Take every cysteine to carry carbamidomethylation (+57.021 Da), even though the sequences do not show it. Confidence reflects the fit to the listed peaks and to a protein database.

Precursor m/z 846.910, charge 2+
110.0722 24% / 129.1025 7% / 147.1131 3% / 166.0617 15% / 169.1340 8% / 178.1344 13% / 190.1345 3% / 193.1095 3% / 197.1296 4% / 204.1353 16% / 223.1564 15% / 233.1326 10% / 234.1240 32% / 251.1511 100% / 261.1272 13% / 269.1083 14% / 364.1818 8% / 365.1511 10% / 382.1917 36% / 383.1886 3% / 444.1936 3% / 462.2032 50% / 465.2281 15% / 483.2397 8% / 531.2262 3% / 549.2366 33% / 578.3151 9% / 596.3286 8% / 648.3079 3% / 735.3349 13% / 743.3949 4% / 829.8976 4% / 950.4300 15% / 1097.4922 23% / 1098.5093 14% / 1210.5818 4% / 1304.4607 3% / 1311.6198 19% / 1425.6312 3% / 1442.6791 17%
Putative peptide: LHMTIFSQ[Deamidated]SVSPCGK 0.99
Mods: deamidation on Q8; Elemental formula: C73H117N19O23S2; Theoretical neutral mass: 1691.8011 Da; Explained intensity: 60%; Cleavages seen: 7 of 14; Precursor neutral mass: 1691.805 Da; Order taken from the database: L1-H2, S7-C13
Fragment ions:
ion	m/z
b2	251.1511
b3	382.1917
H immonium	110.0722
y10	1097.4922
y12	1311.6198
y13	1442.6791
y2	204.1353
a2	223.1564
y9	950.4300
b4-H2O	465.2281
int HM	269.1083
b5-H2O	578.3151
b3-H2O	364.1818
b5	596.3286
b4	483.2397
y1-H2O	129.1025
y11	1210.5818
b6	743.3949
y1	147.1131
y5-NH3	531.2262
y4-NH3	444.1936
y13-NH3	1425.6312

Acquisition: Source species: Homo sapiens. The proteins were cleaved with trypsin. The method of fragmentation was HCD.